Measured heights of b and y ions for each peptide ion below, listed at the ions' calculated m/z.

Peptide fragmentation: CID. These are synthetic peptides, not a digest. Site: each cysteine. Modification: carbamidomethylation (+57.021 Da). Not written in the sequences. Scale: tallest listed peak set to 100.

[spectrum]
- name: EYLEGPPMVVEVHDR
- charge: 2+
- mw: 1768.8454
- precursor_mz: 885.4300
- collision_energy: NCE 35
| mass | norm. int. (%) | annotation |
| --- | --- | --- |
| 290.146 | 2 | y2+ |
| 293.113 | 6 | b2+ |
| 406.197 | 6 | b3+ |
| 427.205 | 30 | y3+ |
| 492.750 | 2 | y8++ |
| 526.273 | 27 | y4+ |
| 535.240 | 6 | b4+ |
| 541.277 | 6 | y9++ |
| 589.803 | 55 | y10++ |
| 592.261 | 9 | b5+ |
| 618.314 | 65 | y11++ |
| 655.316 | 45 | y5+ |
| 682.835 | 35 | y12++ |
| 689.314 | 6 | b6+ |
| 739.377 | 28 | y13++ |
| 740.861 | 2 | b13++ |
| 754.384 | 60 | y6+ |
| 786.367 | 3 | b7+ |
| 798.374 | 27 | b14++ |
| 820.909 | 29 | y14++ |
| 853.453 | 73 | y7+ |
| 917.407 | 7 | b8+ |
| 984.493 | 8 | y8+ |
| 1016.476 | 30 | b9+ |
| 1081.546 | 32 | y9+ |
| 1115.544 | 9 | b10+ |
| 1178.599 | 100 | y10+ |
| 1235.620 | 90 | y11+ |
| 1244.587 | 7 | b11+ |
| 1343.655 | 11 | b12+ |
| 1364.663 | 22 | y12+ |
| 1477.747 | 2 | y13+ |
| 1480.714 | 7 | b13+ |
| 1595.741 | 7 | b14+ |

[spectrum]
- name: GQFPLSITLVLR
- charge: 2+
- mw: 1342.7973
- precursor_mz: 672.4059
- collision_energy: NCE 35
| mass | norm. int. (%) | annotation |
| --- | --- | --- |
| 288.203 | 11 | y2+ |
| 333.156 | 22 | b3+ |
| 387.271 | 9 | y3+ |
| 401.263 | 3 | y7++ |
| 430.208 | 3 | b4+ |
| 457.805 | 4 | y8++ |
| 500.355 | 6 | y4+ |
| 506.332 | 15 | y9++ |
| 543.293 | 8 | b5+ |
| 579.866 | 74 | y10++ |
| 601.403 | 14 | y5+ |
| 630.325 | 7 | b6+ |
| 643.895 | 20 | y11++ |
| 714.487 | 7 | y6+ |
| 743.409 | 7 | b7+ |
| 801.519 | 7 | y7+ |
| 844.456 | 4 | b8+ |
| 914.603 | 4 | y8+ |
| 957.540 | 6 | b9+ |
| 1011.656 | 100 | y9+ |
| 1056.609 | 7 | b10+ |
| 1158.724 | 24 | y10+ |
| 1169.693 | 7 | b11+ |

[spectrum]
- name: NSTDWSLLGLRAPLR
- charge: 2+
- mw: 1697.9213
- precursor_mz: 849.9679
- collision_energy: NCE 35
| mass | norm. int. (%) | annotation |
| --- | --- | --- |
| 385.256 | 2 | y3+ |
| 456.293 | 5 | y4+ |
| 548.353 | 2 | y10++ |
| 641.393 | 100 | y11++ |
| 698.907 | 3 | y12++ |
| 749.430 | 2 | y13++ |
| 782.500 | 2 | y7+ |
| 792.946 | 1 | y14++ |
| 804.352 | 2 | b7+ |
| 1243.643 | 2 | b11+ |
| 1314.680 | 2 | b12+ |
| 1524.817 | 2 | b14+ |

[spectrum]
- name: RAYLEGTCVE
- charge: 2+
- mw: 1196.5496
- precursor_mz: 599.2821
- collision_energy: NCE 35
| mass | norm. int. (%) | annotation |
| --- | --- | --- |
| 228.146 | 2 | b2+ |
| 247.129 | 18 | y2+ |
| 345.682 | 2 | b6++ |
| 391.209 | 9 | b3+ |
| 396.206 | 7 | b7++ |
| 407.159 | 27 | y3+ |
| 476.221 | 15 | b8++ |
| 504.293 | 36 | b4+ |
| 508.207 | 7 | y4+ |
| 525.755 | 100 | b9++ |
| 565.229 | 25 | y5+ |
| 633.336 | 47 | b5+ |
| 690.357 | 9 | b6+ |
| 694.271 | 26 | y6+ |
| 791.405 | 50 | b7+ |
| 807.355 | 10 | y7+ |
| 951.435 | 67 | b8+ |
| 970.419 | 3 | y8+ |
| 1050.504 | 80 | b9+ |

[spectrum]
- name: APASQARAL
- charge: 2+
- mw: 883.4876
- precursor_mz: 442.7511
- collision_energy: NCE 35
| mass | norm. int. (%) | annotation |
| --- | --- | --- |
| 169.097 | 15 | b2+ |
| 203.139 | 2 | y2+ |
| 240.134 | 11 | b3+ |
| 279.672 | 4 | y5++ |
| 327.166 | 6 | b4+ |
| 341.685 | 8 | b7++ |
| 358.706 | 4 | y7++ |
| 359.240 | 10 | y3+ |
| 377.204 | 14 | b8++ |
| 407.233 | 100 | y8++ |
| 430.277 | 23 | y4+ |
| 455.225 | 6 | b5+ |
| 526.262 | 2 | b6+ |
| 558.336 | 15 | y5+ |
| 645.368 | 28 | y6+ |
| 682.363 | 4 | b7+ |
| 716.405 | 37 | y7+ |
| 753.400 | 3 | b8+ |
| 813.458 | 2 | y8+ |

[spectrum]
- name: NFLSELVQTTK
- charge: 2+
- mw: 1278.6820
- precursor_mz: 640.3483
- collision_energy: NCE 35
| mass | norm. int. (%) | annotation |
| --- | --- | --- |
| 248.160 | 4 | y2+ |
| 262.119 | 30 | b2+ |
| 349.208 | 28 | y3+ |
| 375.203 | 56 | b3+ |
| 462.235 | 12 | b4+ |
| 477.267 | 50 | y4+ |
| 509.793 | 4 | y9++ |
| 576.335 | 43 | y5+ |
| 583.327 | 7 | y10++ |
| 591.277 | 8 | b5+ |
| 689.419 | 23 | y6+ |
| 704.361 | 24 | b6+ |
| 803.430 | 29 | b7+ |
| 818.462 | 26 | y7+ |
| 905.494 | 100 | y8+ |
| 931.488 | 21 | b8+ |
| 1018.578 | 79 | y9+ |
| 1032.536 | 7 | b9+ |
| 1133.584 | 6 | b10+ |

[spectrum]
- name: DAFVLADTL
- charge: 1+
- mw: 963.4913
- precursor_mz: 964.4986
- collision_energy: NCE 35
| mass | norm. int. (%) | annotation |
| --- | --- | --- |
| 334.140 | 2 | b3+ |
| 433.208 | 6 | b4+ |
| 532.298 | 7 | y5+ |
| 546.292 | 15 | b5+ |
| 617.329 | 22 | b6+ |
| 631.366 | 5 | y6+ |
| 732.356 | 19 | b7+ |
| 778.435 | 4 | y7+ |
| 833.404 | 100 | b8+ |

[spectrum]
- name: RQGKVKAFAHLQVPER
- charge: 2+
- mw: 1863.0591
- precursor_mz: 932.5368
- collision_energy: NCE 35
| mass | norm. int. (%) | annotation |
| --- | --- | --- |
| 285.167 | 3 | b2+ |
| 342.188 | 4 | b3+ |
| 401.214 | 29 | y3+ |
| 470.283 | 7 | b4+ |
| 500.283 | 10 | y4+ |
| 548.799 | 4 | y9++ |
| 562.328 | 4 | b10++ |
| 569.352 | 9 | b5+ |
| 618.870 | 17 | b11++ |
| 628.341 | 16 | y5+ |
| 648.365 | 4 | y11++ |
| 682.899 | 48 | b12++ |
| 697.447 | 20 | b6+ |
| 732.433 | 96 | b13++ |
| 741.425 | 23 | y6+ |
| 761.946 | 3 | y13++ |
| 768.484 | 12 | b7+ |
| 780.960 | 7 | b14++ |
| 790.457 | 10 | y14++ |
| 845.481 | 51 | b15++ |
| 854.486 | 48 | y15++ |
| 878.484 | 28 | y7+ |
| 915.552 | 100 | b8+ |
| 949.521 | 22 | y8+ |
| 986.589 | 20 | b9+ |
| 1096.590 | 36 | y9+ |
| 1123.648 | 19 | b10+ |
| 1167.627 | 41 | y10+ |
| 1236.732 | 16 | b11+ |
| 1295.722 | 36 | y11+ |
| 1364.791 | 16 | b12+ |
| 1394.790 | 16 | y12+ |
| 1463.859 | 43 | b13+ |
| 1522.885 | 9 | y13+ |
| 1579.907 | 26 | y14+ |
| 1689.955 | 49 | b15+ |
| 1707.965 | 26 | y15+ |

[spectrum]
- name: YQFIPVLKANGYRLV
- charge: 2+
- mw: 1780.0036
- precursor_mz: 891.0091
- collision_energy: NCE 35
| mass | norm. int. (%) | annotation |
| --- | --- | --- |
| 292.129 | 15 | b2+ |
| 387.271 | 1 | y3+ |
| 439.198 | 20 | b3+ |
| 552.282 | 5 | b4+ |
| 607.356 | 4 | y5+ |
| 615.372 | 15 | y11++ |
| 671.914 | 6 | y12++ |
| 721.399 | 6 | y6+ |
| 745.448 | 10 | y13++ |
| 748.403 | 2 | b6+ |
| 775.928 | 4 | b13++ |
| 792.436 | 12 | y7+ |
| 809.477 | 3 | y14++ |
| 832.470 | 9 | b14++ |
| 861.487 | 3 | b7+ |
| 920.531 | 8 | y8+ |
| 1033.615 | 9 | y9+ |
| 1060.619 | 2 | b9+ |
| 1132.684 | 2 | y10+ |
| 1174.662 | 1 | b10+ |
| 1229.736 | 100 | y11+ |
| 1231.683 | 4 | b11+ |
| 1342.821 | 5 | y12+ |
| 1489.889 | 5 | y13+ |